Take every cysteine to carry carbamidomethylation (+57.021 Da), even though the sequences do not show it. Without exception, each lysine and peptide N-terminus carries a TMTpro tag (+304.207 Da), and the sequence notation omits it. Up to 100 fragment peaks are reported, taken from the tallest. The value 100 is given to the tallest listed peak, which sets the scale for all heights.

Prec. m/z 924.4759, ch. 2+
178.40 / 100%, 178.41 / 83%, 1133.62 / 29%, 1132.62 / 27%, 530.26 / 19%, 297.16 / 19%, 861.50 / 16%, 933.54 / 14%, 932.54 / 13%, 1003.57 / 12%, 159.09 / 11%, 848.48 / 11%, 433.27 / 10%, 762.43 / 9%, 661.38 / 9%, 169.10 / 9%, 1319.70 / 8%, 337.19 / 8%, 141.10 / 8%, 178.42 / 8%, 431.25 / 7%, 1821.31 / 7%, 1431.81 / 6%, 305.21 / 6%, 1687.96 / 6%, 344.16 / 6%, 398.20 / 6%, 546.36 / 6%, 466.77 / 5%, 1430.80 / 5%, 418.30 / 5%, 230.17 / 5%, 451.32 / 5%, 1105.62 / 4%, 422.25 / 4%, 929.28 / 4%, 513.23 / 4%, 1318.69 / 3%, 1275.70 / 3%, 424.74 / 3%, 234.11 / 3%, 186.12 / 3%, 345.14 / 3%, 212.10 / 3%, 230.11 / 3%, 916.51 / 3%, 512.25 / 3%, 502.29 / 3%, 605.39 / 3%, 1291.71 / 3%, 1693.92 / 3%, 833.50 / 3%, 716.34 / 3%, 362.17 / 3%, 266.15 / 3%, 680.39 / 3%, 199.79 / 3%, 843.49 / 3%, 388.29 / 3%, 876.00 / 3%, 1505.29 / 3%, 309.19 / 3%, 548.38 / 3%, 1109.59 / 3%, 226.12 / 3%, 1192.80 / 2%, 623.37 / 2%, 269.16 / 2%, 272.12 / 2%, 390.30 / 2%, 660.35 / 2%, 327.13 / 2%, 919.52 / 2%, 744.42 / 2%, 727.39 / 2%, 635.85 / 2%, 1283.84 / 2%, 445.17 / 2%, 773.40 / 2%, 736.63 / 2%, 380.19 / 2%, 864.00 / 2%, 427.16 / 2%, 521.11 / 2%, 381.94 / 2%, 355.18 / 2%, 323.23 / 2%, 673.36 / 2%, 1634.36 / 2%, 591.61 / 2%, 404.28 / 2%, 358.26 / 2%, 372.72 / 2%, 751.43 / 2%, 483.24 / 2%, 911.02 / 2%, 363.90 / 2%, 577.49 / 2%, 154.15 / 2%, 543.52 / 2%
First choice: QIDTVAAEWPAQTN
How sure: 99%
Competing matches: nothing close
PTMs: only the fixed ones | Elemental formula: C75[13C]7H127N19[15N]2O27 | Calculated mass: 1846.9386 Da | Precursor error: -0.7 ppm | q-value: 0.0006 | From protein: Multifunctional protein CAD (CAD, P27708) | Specificity: one end was not made by the enzyme | Residues whose order the peaks leave open: P10-A11, T13-N14
Interpreted peaks: 1133.62 b8+i, 1132.62 b8, 530.26 y5, 297.16 internal-PAQ, 861.50 b5, 933.54 b6+i, 932.54 b6, 1003.57 b7, 159.09 imm W, 433.27 b1, 762.43 b4, 661.38 b3, 305.21 tag ion, 344.16 y3-H2O, 398.20 internal-PAQT, 546.36 b2, 513.23 y5-NH3, 1318.69 b9, 234.11 y2, 345.14 y3-NH3, 512.25 y5-H2O, 833.50 a5, 716.34 y6, 362.17 y3, 843.49 b5-H2O, 272.12 internal-AAE, 744.42 b4-H2O, 355.18 internal-WPA, 483.24 internal-WPAQ

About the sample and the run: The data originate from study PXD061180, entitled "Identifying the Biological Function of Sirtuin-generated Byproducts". The sample derives from Homo sapiens. Conditions of this sample: strain: HCT116; material: cell lysate; extract: soluble fraction after 48-58 °C heat gradient; multiplexed treatments: water control, O-acetyl-ADP-ribose, ADP-ribose, nicotinamide, NAD, AMP (1 mM each). Digestion: trypsin. Fragmentation by HCD; spectra measured on Orbitrap Fusion Lumos.